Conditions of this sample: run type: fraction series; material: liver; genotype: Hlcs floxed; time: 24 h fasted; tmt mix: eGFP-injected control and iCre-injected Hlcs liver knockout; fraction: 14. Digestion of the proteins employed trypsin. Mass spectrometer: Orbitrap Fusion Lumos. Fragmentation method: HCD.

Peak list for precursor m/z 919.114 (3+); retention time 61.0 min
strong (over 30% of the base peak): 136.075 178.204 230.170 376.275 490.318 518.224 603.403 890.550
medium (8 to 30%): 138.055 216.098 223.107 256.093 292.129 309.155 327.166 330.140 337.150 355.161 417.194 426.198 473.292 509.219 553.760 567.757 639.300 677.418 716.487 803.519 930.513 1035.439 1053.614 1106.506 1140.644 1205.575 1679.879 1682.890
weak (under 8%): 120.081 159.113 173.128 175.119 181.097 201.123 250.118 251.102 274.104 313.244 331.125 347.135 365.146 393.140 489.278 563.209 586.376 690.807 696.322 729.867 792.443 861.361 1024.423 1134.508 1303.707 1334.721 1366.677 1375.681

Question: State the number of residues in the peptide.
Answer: It has 23 residues.

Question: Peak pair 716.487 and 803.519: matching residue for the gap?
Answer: The spacing of 87.032 matches serine (S), whose residue mass is 87.032.

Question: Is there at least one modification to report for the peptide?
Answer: Yes, this peptide carries a TMT 6/10/11-plex tag on K23.

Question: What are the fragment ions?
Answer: y1 +K[+229.1629] 376.275, y2 +N 490.318, y3 +L 603.403, y4 +I 716.487, y5 +S 803.519, y6 +S 890.550, y7 +Y 1053.614, y8 +S 1140.644, y9 +Y 1303.707, b3 +EGS 274.104, b9 861.361, b10 +Y 1024.423, y2-NH3 473.292, y3-NH3 586.376, b3-H2O 256.093, b4-H2O 355.161, b5-H2O 426.198, int. SI-CO 173.128, int. SI 201.123, int. TN 216.098, int. YS-CO 223.107, int. YS 251.102, int. SQN 330.140, int. TND 331.125, int. NYS-H2O 347.135, int. NYS 365.146, int. NDY 393.140, immonium Y 136.075, whole tag 230.170

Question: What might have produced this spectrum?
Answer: EGSVASTNDYVSQNYSYSSILNK[+229.1629]
Reliability: high, 99%

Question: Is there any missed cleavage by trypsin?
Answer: No missed cleavages.